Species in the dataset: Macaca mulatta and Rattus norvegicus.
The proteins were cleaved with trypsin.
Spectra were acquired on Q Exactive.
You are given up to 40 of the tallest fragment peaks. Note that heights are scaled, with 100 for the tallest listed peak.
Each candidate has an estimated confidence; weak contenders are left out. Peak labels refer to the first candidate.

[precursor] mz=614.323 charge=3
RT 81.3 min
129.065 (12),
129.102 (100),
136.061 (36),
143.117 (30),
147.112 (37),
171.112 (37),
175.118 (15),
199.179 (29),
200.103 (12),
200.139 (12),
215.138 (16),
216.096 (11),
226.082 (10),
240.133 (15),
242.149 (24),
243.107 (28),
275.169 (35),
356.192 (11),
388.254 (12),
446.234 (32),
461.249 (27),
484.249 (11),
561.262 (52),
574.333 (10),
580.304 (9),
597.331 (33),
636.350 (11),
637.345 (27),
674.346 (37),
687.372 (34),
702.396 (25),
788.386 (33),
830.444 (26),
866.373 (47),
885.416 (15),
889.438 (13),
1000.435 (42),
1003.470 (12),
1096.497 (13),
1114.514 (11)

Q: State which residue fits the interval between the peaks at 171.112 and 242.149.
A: The difference is 71.037, which corresponds to alanine (A), residue mass 71.037.

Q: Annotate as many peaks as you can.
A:
y1	147.112
y2	275.169
y4	446.234
y5	561.262
y6	674.346
y7	788.386
y8	889.438
y9	1003.470
b2	171.112
b3	242.149
b5	484.249
b6	597.331
y1-H2O	129.102
y10-NH3	1114.514
b6-NH3	580.304
a2	143.117
int. AQ	200.103
int. NT	216.096
int. QN	243.107
int. QNL	356.192

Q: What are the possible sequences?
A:
1. VAAQNLIQNTNIDNGQK | very strong